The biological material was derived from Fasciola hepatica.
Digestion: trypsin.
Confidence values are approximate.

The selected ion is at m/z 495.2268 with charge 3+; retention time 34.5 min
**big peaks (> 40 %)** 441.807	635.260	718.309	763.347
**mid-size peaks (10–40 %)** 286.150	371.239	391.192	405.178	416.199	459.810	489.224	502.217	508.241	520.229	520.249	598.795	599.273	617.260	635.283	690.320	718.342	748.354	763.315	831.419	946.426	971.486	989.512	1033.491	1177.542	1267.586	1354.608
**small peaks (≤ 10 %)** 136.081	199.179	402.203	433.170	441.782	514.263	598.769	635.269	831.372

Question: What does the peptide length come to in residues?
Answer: Peptide length = 12 residues.

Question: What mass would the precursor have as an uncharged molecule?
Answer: 1482.659 Da, found by subtracting 1.00728 from the m/z and multiplying the difference by 3.

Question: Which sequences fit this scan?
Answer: ESAYREIDESER [99%]

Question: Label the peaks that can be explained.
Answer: y2-H2O+ 286.150, y3+ 391.192, b7-H2O++ 416.199, b4-H2O+ 433.170, p-H2O+++ 489.224, y4-H2O+ 502.217, y8-H2O++ 508.241, internal REID 514.263, y4+ 520.229, internal AYRE 520.249, y5-H2O+ 617.260, y5+ 635.260, b6-H2O+ 718.309, y6+ 748.354, b8-H2O+ 946.426, y8+ 1033.491, y10+ 1267.586, y11+ 1354.608

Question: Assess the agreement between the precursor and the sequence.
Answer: -0.1 ppm, based on a calculated m/z of 495.2268.